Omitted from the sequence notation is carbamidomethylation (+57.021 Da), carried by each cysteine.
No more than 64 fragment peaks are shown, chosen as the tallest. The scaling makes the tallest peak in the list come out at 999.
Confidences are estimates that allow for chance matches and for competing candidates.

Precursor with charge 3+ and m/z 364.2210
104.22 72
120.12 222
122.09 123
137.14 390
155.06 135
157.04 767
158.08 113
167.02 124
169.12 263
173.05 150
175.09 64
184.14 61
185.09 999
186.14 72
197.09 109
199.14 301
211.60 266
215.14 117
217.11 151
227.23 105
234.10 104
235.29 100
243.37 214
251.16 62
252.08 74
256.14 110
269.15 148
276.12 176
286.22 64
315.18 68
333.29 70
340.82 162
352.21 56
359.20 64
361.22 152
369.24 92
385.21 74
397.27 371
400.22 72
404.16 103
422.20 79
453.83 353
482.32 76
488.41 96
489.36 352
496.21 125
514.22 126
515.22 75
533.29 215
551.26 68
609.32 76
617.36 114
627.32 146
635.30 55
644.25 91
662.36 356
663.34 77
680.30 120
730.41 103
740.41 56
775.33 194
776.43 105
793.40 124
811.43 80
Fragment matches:
  422.20 y3
  211.60 y3++
  551.26 y4
  276.12 y4++
  680.30 y5
  340.82 y5++
  793.40 y6
  397.27 y6++
  489.36 y8++
  740.41 b7
  333.29 y2-H2O
  404.16 y3-H2O
  157.04 a2
  167.02 b2-H2O or y1-H2O
  185.09 y1 or b2
  453.83 y7++ or b8++
Hits:
- IALLEEAR(+10.01)R(+10.01) 0.99
Mods: a heavy SILAC label on R8 and a heavy SILAC label on R9 | Theoretical neutral mass: 1089.6409 Da | Explained intensity: 41% | Source protein: Ezrin (EZR, P15311) | Protein's organism: Homo sapiens | Precursor neutral mass: 1089.641 Da | Stretches of unproven order: A2-L3

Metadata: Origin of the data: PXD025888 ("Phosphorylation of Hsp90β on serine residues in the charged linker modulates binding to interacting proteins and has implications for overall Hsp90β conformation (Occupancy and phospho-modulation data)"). Material from Homo sapiens was analysed. Spectrometer: Orbitrap Fusion. Fragment masses are of low resolution, good to about 0.5 m/z.